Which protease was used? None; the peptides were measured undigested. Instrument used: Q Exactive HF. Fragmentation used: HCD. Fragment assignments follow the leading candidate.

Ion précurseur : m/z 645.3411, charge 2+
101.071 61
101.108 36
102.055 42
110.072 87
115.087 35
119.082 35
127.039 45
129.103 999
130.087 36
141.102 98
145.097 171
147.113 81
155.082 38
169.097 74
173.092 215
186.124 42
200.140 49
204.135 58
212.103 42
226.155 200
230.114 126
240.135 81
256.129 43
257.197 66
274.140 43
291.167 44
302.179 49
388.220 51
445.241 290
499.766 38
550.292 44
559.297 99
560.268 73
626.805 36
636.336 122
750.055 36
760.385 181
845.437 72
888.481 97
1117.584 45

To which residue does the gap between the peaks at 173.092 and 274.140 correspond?
Delta = 101.048; match: threonine (T) (residue mass 101.048).

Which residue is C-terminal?
K, lysine.

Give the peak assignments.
{"101.071": "imm. Q", "101.108": "imm. K", "129.103": "y1-H2O", "130.087": "y1-NH3", "145.097": "a2", "147.113": "y1", "155.082": "b2-H2O", "173.092": "b2", "186.124": "y2-H2O", "204.135": "y2", "212.103": "int TQ-H2O", "230.114": "int TQ", "256.129": "b3-H2O", "274.140": "b3", "291.167": "y3", "388.220": "y4", "445.241": "y5", "499.766": "y10-H2O++", "550.292": "y11-H2O++", "559.297": "y11++", "560.268": "y6", "636.336": "p-H2O++", "760.385": "y8", "845.437": "b8", "888.481": "y9", "1117.584": "y11"}

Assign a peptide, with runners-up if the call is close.
1. TATQKTVDGPSGK, firm

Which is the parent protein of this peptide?
Glyceraldehyde-3-phosphate dehydrogenase (GAPDH, P04406), residues 182 to 194.

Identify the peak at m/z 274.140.
m/z 274.140 is due to b3, that is, the first 3 residues (TAT), charge 1+.

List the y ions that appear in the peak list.
y1, y2, y3, y4, y5, y6, y8, y9 and y11.